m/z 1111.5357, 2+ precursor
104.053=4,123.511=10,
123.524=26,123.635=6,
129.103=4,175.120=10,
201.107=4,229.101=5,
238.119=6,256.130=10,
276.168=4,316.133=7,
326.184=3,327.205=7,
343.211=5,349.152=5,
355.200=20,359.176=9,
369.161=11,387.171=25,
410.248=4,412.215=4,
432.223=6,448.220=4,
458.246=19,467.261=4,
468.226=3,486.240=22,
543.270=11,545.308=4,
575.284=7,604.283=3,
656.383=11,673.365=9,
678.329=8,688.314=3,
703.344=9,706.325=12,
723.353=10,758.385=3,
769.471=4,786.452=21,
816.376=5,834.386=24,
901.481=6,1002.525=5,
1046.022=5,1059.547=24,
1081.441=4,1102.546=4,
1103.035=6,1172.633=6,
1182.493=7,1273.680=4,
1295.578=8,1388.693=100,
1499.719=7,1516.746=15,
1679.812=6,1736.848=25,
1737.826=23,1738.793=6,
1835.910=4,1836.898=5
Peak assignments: y1 = 175.120, y2 = 276.168, y10 = 1081.441, y11 = 1182.493, y12 = 1295.578
Top hit: ELNASIDAILTSDQTGSDDTR (strong)
Molecular formula: C89H148N26O40 | Calculated mass: 2221.0346 Da | Explained intensity: 5% | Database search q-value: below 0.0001 | Observed mass: 2221.057 Da | Order not fixed by the main ion series: E1-I9, S12-D19

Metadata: Species listed for the study: Nitratidesulfovibrio vulgaris str. Hildenborough and Methanococcus maripaludis S2. The sample was digested using trypsin. Note that the data were acquired on Orbitrap Exploris 480 with HCD fragmentation.